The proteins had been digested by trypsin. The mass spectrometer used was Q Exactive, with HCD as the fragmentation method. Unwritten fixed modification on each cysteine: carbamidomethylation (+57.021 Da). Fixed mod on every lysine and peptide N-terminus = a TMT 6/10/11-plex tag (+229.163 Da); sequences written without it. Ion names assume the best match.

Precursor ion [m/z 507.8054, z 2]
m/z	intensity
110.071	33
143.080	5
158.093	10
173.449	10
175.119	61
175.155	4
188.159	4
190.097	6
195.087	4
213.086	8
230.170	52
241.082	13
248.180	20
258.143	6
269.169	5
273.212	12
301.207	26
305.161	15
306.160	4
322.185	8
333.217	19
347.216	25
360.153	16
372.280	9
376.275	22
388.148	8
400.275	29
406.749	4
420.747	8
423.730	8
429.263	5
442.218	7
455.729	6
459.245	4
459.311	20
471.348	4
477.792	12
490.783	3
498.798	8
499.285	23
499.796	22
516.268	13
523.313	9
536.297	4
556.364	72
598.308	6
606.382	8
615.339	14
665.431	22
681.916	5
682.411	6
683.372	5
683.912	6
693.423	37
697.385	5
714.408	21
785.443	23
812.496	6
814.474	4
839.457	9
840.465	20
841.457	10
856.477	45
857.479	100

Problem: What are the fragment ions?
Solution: 175.12 [y1 +R], 322.19 [y2 +F], 459.25 [y3 +H], 516.27 [y4 +G], 615.34 [y5 +V], 714.41 [y6 +V], 301.21 [b1 +A], 400.28 [b2 +V], 556.36 [b4 +VG], 693.42 [b5 +H], 347.22 [b5 2+], 420.75 [b6 2+ +F], 158.09 [y1-NH3], 305.16 [y2-NH3], 442.22 [y3-NH3], 598.31 [y5-NH3], 697.39 [y6-NH3], 273.21 [a1], 372.28 [a2], 471.35 [a3], 665.43 [a5], 498.80 [precursor-H2O 2+], 195.09 [internal GH], 110.07 [immonium H], 230.17 [whole tag]

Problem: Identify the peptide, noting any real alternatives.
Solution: AVVGHFR (very high, 99%)

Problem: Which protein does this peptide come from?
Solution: Large ribosomal subunit protein uL3m (RPL3B, Q9LRN8), residues 138 to 144 (other genes whose proteins hold it: 2).

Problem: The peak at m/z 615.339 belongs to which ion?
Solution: The ion at m/z 615.339 is y5, corresponding to the last 5 residues (VGHFR), charge 1+.